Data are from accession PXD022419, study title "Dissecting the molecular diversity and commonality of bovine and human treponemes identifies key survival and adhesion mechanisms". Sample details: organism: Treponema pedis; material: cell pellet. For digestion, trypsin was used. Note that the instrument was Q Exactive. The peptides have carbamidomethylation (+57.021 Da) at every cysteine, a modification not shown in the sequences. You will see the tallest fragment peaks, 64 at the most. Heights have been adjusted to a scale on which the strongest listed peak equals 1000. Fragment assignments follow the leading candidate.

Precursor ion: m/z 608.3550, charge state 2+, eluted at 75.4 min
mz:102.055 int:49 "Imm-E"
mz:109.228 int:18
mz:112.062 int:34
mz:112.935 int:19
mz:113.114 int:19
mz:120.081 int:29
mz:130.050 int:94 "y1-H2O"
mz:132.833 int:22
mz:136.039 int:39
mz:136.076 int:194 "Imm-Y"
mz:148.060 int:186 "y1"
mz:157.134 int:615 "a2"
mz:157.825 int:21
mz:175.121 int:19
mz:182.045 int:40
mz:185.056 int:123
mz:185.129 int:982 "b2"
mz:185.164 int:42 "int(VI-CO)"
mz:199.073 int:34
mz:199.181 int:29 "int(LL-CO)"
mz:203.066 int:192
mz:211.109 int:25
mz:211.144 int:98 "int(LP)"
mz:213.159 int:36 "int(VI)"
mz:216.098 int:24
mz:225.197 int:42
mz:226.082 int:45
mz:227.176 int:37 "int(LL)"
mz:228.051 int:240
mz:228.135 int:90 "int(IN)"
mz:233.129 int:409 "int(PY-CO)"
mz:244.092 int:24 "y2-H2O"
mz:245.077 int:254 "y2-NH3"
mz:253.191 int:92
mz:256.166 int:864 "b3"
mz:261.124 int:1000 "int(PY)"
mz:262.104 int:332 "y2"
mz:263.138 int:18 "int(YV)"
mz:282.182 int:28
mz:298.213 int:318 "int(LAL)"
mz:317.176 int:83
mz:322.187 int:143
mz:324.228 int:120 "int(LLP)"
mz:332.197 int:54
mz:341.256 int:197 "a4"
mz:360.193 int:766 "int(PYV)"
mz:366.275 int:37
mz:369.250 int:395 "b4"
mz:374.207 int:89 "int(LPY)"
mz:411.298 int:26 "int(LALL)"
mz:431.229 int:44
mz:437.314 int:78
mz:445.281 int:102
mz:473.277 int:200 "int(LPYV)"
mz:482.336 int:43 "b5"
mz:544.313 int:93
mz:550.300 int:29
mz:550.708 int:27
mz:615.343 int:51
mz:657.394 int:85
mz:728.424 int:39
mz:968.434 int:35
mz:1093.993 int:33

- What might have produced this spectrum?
  ALALLPYVINE
Certainty: 99%
Also possible: none in contention

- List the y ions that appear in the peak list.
  y1 and y2.

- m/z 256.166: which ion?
  Assignment for m/z 256.166: b3, i.e. the first 3 residues (ALA), charge 1+.

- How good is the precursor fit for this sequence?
  Error +3.6 ppm vs. calculated m/z 608.3528.